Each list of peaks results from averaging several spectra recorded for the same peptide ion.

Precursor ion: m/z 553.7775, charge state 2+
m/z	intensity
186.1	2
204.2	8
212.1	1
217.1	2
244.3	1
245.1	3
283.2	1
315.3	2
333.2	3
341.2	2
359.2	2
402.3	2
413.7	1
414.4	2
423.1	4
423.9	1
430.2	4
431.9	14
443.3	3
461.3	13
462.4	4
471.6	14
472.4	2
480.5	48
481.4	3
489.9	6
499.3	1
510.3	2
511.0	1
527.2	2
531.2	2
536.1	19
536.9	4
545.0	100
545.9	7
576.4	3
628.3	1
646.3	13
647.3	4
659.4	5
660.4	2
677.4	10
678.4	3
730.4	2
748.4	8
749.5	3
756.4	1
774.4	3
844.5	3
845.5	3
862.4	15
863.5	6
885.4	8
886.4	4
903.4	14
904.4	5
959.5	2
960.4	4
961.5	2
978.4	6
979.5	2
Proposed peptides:
#1 FPNATDKEGK (99%)
PTMs: none; Monoisotopic mass: 1105.5404 Da; Bond coverage: 9 of 9; Source protein: Ovomucoid (P01005)
Peak assignments:
204.2  y2+ +GK
333.2  y3+ +E
461.3  y4+ +K
576.4  y5+ +D
677.4  y6+ +T
748.4  y7+ +A
862.4  y8+ +N
431.9  y8++
480.5  y9++ +P
245.1  b2+ +FP
430.2  b4+ +NA
646.3  b6+ +TD
774.4  b7+ +K
903.4  b8+ +E
960.4  b9+ +G
443.3  y4-H2O+
659.4  y6-H2O+
730.4  y7-H2O+
844.5  y8-H2O+
885.4  b8-H2O+
545.0  precursor-H2O++
462.4  y4+ M+1
647.3  b6+ M+1
678.4  y6+ M+1
749.5  y7+ M+1
863.5  y8+ M+1
904.4  b8+ M+1
961.5  b9+ M+1

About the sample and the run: The sample originates from Gallus gallus. Precursors were fragmented using CID. Fragment masses are of low resolution, good to about 0.5 m/z.